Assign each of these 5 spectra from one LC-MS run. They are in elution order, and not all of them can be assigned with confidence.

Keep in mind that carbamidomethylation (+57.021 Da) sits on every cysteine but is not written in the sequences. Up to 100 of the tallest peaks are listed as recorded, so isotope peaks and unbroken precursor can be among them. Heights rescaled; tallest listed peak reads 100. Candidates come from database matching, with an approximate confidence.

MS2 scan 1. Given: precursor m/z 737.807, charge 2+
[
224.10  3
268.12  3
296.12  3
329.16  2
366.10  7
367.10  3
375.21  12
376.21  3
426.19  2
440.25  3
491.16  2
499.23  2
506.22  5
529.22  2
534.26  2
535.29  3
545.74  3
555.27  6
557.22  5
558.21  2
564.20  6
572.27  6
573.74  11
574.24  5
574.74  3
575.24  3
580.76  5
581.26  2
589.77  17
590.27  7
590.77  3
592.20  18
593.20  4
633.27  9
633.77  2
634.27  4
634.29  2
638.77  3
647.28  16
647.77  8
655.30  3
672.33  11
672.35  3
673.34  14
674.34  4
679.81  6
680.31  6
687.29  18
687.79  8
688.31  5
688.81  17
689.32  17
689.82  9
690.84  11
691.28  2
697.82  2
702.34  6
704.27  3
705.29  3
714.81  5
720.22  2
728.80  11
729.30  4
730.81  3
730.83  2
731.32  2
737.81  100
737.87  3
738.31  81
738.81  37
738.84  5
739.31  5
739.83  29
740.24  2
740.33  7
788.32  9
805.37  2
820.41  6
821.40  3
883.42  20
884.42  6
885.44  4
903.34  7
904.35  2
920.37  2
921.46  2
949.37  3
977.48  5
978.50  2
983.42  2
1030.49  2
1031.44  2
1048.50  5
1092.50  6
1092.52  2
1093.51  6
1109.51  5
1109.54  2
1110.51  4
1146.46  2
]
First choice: TPS(ph)PEPVDKDFY
Conf.: fairly high, 95%
Modifications: phosphorylation on S3
Calculated monoisotopic mass: 1473.6065 Da
Taxon: Homo sapiens
Measured neutral mass: 1473.599 Da
Specificity: one end was not made by the enzyme
Order taken from the database: T1-P2, P4-E5, P6-V7
Ions assigned: parent++ 737.81, parent++ isotope 738.31, parent++ 2nd isotope 738.81, y7 883.42, b5 592.20, y5 687.29, parent-H3PO4++ isotope 689.32, parent-H3PO4++ 688.81, y10-H3PO4++ 589.77, b11++ 647.28, b10++ 573.74, parent-H2O++ 728.80, parent-H3PO4++ 2nd isotope 689.82, b7 788.32, y10-H3PO4++ isotope 590.27, b3 366.10, b8 903.34, y7 isotope 884.42, y9-NH3 1092.50, int(PVDKDF) 702.34, y4 572.27, a5 564.20, y9-NH3 isotope 1093.51, y9++ 555.27, int(DKDF) 506.22, y9 1109.51, b10-H3PO4 1048.50, parent++ 3rd isotope 739.31, b10++ isotope 574.24, y9 isotope 1110.51, parent-H2O++ isotope 729.30, b5 isotope 593.20, y10++ 638.77, int(PVDK) 440.25, b10++ 2nd isotope 574.74, b3-H3PO4 268.12, b3 isotope 367.10, y10-H3PO4++ 2nd isotope 590.77, b10++ 3rd isotope 575.24, b8-H3PO4 805.37, b10 1146.46, b9 1031.44, y2 329.16, b8 isotope 904.35, int(PS(ph)PE) 491.16

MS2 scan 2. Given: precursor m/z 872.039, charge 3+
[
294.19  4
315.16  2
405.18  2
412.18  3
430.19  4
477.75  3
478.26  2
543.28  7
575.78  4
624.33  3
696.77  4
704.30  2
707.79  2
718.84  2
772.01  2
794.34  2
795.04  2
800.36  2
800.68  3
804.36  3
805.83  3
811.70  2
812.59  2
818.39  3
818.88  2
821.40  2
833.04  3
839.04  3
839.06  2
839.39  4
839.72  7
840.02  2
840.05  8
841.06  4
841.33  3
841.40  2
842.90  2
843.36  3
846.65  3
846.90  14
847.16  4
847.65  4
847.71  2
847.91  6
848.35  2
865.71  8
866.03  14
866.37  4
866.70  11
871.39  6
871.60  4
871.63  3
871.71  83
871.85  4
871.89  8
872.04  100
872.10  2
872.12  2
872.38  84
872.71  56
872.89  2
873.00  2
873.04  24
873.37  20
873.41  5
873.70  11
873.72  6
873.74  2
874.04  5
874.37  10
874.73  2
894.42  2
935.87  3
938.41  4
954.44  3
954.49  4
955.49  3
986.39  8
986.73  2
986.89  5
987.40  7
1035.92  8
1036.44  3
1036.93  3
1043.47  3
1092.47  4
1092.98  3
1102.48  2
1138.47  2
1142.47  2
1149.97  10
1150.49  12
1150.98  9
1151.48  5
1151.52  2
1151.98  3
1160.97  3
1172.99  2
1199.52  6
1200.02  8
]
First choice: NTVDLVTTCHIHS(ph)SSDDEIDFK via the M+1 peak
Conf.: very low, 30%
Also possible: NTVDLVTTCHIHSS(ph)SDDEIDFK via the M+1 peak - very low, 30%; NTVDLVTTCHIHSSS(ph)DDEIDFK via the M+1 peak - very low, 15%; NTVDLVTT(ph)CHIHSSSDDEIDFK via the M+1 peak - very low, 10%
Too few site-determining ions to place the modification firmly.
Taxon: Homo sapiens
Measured neutral mass: 2613.095 Da (M+1 peak)
Ions assigned, taking the likeliest candidate: parent+++ isotope 872.04, parent+++ 2nd isotope 872.38, parent+++ 871.71, parent+++ 3rd isotope 872.71, parent-NH3+++ 866.03, parent-NH3+++ 2nd isotope 866.70, y19++ 1149.97, y16++ 986.39, parent-H2O+++ 865.71, y20++ isotope 1200.02, y17++ 1035.92, parent-H3PO4+++ 3rd isotope 840.05, b5 543.28, parent-H3PO4+++ 2nd isotope 839.72, y16++ 2nd isotope 987.40, y20++ 1199.52, y16++ isotope 986.89, parent-H3PO4+++ isotope 839.39, y2 294.19, parent-NH3+++ isotope 866.37, b4 430.19, y18++ 1092.47, b6-H2O 624.33, b4-H2O 412.18, y15++ 935.87, y18++ isotope 1092.98, y18-H3PO4++ 1043.47, b3 315.16, parent-H3PO4+++ 839.06

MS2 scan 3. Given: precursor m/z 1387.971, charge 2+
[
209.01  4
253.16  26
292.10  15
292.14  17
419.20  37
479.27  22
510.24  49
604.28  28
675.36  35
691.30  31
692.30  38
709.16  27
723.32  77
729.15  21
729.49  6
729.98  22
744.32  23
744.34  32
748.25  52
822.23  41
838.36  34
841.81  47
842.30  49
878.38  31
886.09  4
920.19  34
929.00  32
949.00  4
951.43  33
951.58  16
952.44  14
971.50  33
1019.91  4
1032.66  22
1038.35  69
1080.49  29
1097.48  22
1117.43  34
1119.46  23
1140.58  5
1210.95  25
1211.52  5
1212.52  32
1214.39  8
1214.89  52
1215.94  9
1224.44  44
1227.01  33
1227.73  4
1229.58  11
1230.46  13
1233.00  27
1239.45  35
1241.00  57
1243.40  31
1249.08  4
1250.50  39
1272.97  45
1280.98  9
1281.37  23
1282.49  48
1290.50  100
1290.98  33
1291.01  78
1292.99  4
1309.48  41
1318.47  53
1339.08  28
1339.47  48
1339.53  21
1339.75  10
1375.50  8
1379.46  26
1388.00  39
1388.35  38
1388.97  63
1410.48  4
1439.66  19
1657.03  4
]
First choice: unidentified
Measured neutral mass: 2773.927 Da

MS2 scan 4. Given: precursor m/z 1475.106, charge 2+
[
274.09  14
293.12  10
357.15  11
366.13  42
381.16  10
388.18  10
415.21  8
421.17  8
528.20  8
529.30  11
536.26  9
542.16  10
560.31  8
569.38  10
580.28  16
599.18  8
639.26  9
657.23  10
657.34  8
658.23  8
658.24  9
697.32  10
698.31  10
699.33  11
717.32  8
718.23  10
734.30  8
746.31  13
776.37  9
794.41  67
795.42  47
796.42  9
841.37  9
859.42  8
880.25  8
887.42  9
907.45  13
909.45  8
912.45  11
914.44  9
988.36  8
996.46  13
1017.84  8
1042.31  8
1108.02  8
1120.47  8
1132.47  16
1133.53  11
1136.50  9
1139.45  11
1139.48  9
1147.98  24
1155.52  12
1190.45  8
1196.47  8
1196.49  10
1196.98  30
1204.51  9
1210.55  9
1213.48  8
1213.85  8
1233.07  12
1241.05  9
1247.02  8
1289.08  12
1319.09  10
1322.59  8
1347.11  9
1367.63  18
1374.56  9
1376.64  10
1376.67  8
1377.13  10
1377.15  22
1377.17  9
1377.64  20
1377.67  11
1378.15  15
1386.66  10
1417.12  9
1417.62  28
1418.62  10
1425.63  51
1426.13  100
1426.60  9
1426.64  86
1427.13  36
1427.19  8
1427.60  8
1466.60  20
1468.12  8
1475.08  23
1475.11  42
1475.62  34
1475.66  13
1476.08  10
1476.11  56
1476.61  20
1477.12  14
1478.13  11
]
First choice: ELAITDSEHSDAEVSCT(ph)DN(deam)GTFNLSR
Conf.: low, 40%
Measured neutral mass: 2948.197 Da
Ions assigned: parent-H3PO4++ 1426.13, parent-H3PO4++ isotope 1426.64, y7 794.41, parent++ 2nd isotope 1476.11, y7 isotope 795.42, parent++ 1475.11, parent++ isotope 1475.62, parent++ 3rd isotope 1476.61, parent-NH3++ 1466.60, b9 996.46, y7 2nd isotope 796.42, y8 909.45, b8 859.42

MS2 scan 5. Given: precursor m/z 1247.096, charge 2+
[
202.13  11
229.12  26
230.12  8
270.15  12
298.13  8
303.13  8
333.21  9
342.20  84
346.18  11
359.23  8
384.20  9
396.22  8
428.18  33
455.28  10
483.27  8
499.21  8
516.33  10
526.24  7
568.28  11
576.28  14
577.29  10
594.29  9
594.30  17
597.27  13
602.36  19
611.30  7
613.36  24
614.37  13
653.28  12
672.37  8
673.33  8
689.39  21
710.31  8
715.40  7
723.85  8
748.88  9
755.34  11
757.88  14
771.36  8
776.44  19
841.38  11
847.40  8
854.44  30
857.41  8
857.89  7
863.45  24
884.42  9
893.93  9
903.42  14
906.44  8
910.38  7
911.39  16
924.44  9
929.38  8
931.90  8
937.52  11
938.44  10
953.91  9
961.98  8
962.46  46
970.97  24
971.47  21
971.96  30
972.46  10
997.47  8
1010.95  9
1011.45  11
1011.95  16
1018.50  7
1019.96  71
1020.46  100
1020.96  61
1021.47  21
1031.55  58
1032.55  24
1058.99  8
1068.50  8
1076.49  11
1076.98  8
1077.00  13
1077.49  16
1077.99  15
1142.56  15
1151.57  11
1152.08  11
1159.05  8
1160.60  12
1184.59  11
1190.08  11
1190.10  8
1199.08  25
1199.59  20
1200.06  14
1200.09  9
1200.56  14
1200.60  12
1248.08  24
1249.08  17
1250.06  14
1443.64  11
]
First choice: DLILPN(deam)GGT(ph)PAGTSSPASSSSLLNR
Conf.: medium, 80%
Also possible: DLILPNGGTPAGTSS(ph)PASSSSLLNR via the M+1 peak - very low, 5%
Taxon: Homo sapiens
Measured neutral mass: 2492.177 Da
Ions assigned, taking the likeliest candidate: y21++ isotope 1020.46, b3 342.20, y21++ 1019.96, y21++ 2nd isotope 1020.96, y10 1031.55, y21-H3PO4++ 2nd isotope 971.96, b2 229.12, y10 isotope 1032.55, y8 863.45, y21-H3PO4++ 970.97, y21++ 3rd isotope 1021.47, y6 689.39, y21-H3PO4++ isotope 971.47, y5 602.36, y7 776.44, y12-H2O++ 594.30, y22++ 2nd isotope 1077.49, y21-H2O++ 2nd isotope 1011.95, y22++ 3rd isotope 1077.99, y16-NH3++ 757.88, y22++ 1076.49, y21-H2O++ isotope 1011.45, y21-H3PO4++ 3rd isotope 972.46, b4 455.28, y21-H2O++ 1010.95, y22++ isotope 1076.98, y14-H2O++ 673.33, y6-NH3 672.37, b2 isotope 230.12

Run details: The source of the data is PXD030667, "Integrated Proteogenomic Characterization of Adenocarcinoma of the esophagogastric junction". The sample derives from Homo sapiens. Tissue ground in liquid nitrogen, Triton X-100 lysis, TCA precipitation, trypsin digestion; IMAC phosphopeptide enrichment for phosphoproteome; nanoElute nanoLC on 25 cm C18 column, timsTOF Pro in PASEF mode. The peptides come from proteins digested with trypsin.